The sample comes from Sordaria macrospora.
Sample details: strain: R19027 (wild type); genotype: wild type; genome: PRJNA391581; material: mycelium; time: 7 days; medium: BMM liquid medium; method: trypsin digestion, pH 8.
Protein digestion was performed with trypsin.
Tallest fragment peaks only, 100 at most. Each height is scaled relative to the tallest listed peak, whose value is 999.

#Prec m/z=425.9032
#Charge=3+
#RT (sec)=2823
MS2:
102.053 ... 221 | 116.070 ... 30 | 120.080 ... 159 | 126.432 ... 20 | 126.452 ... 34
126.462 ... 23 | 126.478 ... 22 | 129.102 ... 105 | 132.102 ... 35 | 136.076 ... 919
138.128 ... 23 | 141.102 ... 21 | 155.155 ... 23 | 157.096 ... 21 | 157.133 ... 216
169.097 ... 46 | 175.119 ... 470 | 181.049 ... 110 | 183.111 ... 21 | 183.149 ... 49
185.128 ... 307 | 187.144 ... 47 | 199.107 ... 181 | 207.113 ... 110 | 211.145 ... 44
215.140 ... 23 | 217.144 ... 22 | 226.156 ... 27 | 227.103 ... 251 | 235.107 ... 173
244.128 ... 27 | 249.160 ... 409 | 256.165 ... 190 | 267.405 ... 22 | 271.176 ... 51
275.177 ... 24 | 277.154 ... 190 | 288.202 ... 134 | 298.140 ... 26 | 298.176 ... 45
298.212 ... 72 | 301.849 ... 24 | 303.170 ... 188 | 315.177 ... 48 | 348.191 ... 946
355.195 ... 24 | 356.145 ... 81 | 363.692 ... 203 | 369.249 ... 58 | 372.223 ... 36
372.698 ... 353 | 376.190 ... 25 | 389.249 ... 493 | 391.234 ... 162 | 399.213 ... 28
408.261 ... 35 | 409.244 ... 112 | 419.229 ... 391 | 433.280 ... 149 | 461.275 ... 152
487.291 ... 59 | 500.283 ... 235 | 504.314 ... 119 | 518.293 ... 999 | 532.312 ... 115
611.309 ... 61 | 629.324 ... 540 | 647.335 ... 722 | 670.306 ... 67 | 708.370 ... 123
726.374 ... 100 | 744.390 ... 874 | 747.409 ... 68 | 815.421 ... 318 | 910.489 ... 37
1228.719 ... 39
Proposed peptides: {"LAYIAPEETIR": 0.99}
PTMs: none
Elemental formula: C58H94N14O18
Monoisotopic mass: 1274.6871 Da
Error: +0.6 ppm
Intensity explained: 81%
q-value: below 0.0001
Protein match: TATA-binding protein interacting (TIP20) domain-containing protein (SMACR_07972, A0A8S8ZMD9)
Observed mass: 1274.688 Da
Labelled peaks: Y immonium (136.076), internal AP-CO (141.102), a2 (157.133), internal AP (169.097), y1 (175.119), b2 (185.128), internal TI-CO (187.144), internal PE-CO (199.107), internal AY-CO (207.113), internal TI (215.140), internal PE (227.103), internal AY (235.107), internal YI-CO (249.160), y2-NH3 (271.176), internal YI (277.154), y2 (288.202), internal APE (298.140), b3 (348.191), internal PEE (356.145), y6-H2O²⁺ (363.692), y3-NH3 (372.223), y6²⁺ (372.698), y3 (389.249), y7-H2O²⁺ (399.213), internal AYIA (419.229), a4 (433.280), b4 (461.275), y4-H2O (500.283), a5 (504.314), y4 (518.293), b5 (532.312), y5-H2O (629.324), y5 (647.335), y6-H2O (726.374), y6 (744.390), y7 (815.421)